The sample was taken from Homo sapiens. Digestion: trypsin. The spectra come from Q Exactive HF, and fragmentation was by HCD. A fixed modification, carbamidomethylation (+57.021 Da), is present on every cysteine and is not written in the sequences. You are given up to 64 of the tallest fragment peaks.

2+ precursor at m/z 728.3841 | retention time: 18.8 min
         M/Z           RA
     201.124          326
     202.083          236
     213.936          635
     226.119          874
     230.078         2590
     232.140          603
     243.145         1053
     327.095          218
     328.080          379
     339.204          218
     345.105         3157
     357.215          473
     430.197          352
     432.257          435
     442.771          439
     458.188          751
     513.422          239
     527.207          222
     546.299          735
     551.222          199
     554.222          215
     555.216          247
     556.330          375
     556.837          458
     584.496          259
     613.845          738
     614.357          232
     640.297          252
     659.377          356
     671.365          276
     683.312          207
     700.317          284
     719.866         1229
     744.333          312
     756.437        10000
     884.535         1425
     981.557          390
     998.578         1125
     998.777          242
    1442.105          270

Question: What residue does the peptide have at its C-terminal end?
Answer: Arginine, symbol R.

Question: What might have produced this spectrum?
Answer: {"NDDLNKPINK[Lactyl]GR": "very likely, 90%"}

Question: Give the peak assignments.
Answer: [(202.083, "a(2)"), (230.078, "b(2)"), (232.140, "y(2)"), (243.145, "internal-NK"), (327.095, "b(3)-H2O"), (328.080, "b(3)-NH3"), (345.105, "b(3)"), (430.197, "a(4)"), (432.257, "y(3)"), (442.771, "y(7)²⁺"), (458.188, "b(4)"), (546.299, "y(4)"), (554.222, "b(5)-H2O"), (556.330, "y(9)²⁺"), (556.837, "y(9)²⁺ isotope"), (613.845, "y(10)²⁺"), (659.377, "y(5)"), (671.365, "y(11)²⁺"), (683.312, "b(6)-NH3"), (700.317, "b(6)"), (719.866, "parent-NH3²⁺"), (756.437, "y(6)"), (884.535, "y(7)"), (981.557, "y(8)-NH3"), (998.578, "y(8)")]

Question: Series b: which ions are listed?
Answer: b2, b3, b4 and b6.